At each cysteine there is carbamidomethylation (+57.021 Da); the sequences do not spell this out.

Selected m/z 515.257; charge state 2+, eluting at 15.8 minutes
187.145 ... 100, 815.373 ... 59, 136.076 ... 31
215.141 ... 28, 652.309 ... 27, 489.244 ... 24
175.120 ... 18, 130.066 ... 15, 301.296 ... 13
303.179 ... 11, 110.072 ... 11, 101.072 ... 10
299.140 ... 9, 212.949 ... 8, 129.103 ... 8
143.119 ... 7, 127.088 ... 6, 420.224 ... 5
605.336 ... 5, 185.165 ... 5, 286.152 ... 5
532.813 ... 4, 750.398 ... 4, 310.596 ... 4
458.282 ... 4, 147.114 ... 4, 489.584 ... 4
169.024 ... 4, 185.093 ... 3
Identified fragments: 175.120 (y1) | 303.179 (y2) | 489.244 (y4) | 652.309 (y5) | 815.373 (y6) | 215.141 (b2) | 286.152 (y2-NH3) | 187.145 (a2) | 101.072 (immonium Q) | 136.076 (immonium Y)
Candidates: {"TIYYGEQR": 0.99}
PTMs: none
Protein: Osteomodulin (OMD, Q99983)
Location: 359-366
Order not fixed by the main ion series: T1-I2, G5-E6

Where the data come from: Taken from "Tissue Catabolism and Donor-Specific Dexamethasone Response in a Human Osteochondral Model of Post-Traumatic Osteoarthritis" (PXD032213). Sample organism: Homo sapiens. Sample details: material: explant culture medium; clinical group: normal (Collins grade 0-1); treatment: no treatment; time: pooled medium days 3-21; medium: low-glucose phenol red-free DMEM. Proteins were digested with trypsin. Spectra were acquired by HCD fragmentation; the instrument was Q Exactive HF-X.